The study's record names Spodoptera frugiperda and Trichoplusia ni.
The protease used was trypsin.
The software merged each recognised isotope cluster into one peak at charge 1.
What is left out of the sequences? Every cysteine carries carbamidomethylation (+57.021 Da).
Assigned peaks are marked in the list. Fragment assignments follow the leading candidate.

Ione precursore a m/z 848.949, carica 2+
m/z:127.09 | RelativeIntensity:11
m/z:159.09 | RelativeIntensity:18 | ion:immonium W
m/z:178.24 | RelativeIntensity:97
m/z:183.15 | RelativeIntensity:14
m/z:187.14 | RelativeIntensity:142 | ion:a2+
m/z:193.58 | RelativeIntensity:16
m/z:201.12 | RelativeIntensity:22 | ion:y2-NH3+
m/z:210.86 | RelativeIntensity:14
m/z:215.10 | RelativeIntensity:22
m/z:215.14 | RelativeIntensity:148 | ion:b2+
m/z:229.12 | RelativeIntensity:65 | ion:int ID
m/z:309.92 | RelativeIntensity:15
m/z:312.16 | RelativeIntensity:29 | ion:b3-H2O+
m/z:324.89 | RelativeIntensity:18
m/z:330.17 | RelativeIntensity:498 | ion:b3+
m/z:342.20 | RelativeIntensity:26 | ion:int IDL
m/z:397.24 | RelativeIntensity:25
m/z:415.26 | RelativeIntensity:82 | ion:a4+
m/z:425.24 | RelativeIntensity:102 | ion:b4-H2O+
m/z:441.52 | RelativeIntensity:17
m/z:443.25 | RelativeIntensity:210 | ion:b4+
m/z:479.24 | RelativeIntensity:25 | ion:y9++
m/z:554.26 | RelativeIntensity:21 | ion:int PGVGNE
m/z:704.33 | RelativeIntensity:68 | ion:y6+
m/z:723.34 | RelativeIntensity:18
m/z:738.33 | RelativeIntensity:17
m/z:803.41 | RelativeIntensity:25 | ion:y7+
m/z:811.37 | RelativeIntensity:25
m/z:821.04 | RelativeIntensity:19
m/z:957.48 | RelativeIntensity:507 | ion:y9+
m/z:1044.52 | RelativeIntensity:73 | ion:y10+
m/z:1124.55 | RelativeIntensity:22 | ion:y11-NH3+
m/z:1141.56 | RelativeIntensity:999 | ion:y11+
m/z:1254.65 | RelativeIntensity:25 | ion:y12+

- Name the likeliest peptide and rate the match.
  TIDLLPSPGVGNEWAK
Est. probability: 0.99
Runners-up: none close

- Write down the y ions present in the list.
  y6, y7, y9, y10, y11 and y12.